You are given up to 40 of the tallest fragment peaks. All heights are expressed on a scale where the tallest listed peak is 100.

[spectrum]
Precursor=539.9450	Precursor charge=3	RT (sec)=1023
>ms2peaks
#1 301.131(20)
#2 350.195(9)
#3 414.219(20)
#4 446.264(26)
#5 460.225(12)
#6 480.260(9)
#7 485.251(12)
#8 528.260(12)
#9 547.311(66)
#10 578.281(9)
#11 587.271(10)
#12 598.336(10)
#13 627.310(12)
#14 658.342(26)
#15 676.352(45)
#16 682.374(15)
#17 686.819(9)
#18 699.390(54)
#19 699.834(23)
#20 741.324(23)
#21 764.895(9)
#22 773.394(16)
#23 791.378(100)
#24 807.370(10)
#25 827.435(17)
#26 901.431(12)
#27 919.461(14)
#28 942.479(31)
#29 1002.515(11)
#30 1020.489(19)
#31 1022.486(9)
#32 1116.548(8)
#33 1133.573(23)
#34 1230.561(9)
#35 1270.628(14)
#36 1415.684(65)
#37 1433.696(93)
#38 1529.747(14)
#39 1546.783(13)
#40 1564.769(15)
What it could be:
1. AIYHITQDETIQ[+0.9840]GK (strong, 95%)
Modifications: deamidation on Q12 | Molecular formula: C71H112N18O25 | Calculated mass: 1616.8046 Da | Matched intensity: 81% | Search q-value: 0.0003 | Residues the ladder does not order: I11-K14
Assigned peaks: int. YH (301.131), b6++ (350.195), b7++ (414.219), y4 (446.264), y8++ (460.225), int. HITQ (480.260), b4 (485.251), y5 (547.311), b10-NH3++ (578.281), b5 (598.336), y11-NH3++ (627.310), y6-H2O (658.342), y6 (676.352), b6 (699.390), y13-H2O++ (764.895), y7 (791.378), b7 (827.435), y8-H2O (901.431), b8 (942.479), y9 (1020.489), y10-NH3 (1116.548), y10 (1133.573), y11 (1270.628), y12-H2O (1415.684), y12 (1433.696), y13-NH3 (1529.747), y13 (1546.783)

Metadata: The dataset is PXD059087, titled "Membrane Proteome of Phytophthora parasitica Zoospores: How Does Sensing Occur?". Organism of origin: Phytophthora nicotianae. Experimental condition: material: zoospore flagella membrane fraction; time: zoospore stage; medium: V8 liquid medium, then 2% water agar for 7 days, zoospores released in water; extract: membrane-enriched (Mem-PER), SDS-PAGE gel band in-gel tryptic digest. Proteolysis: trypsin. Mass spectrometer: timsTOF Pro.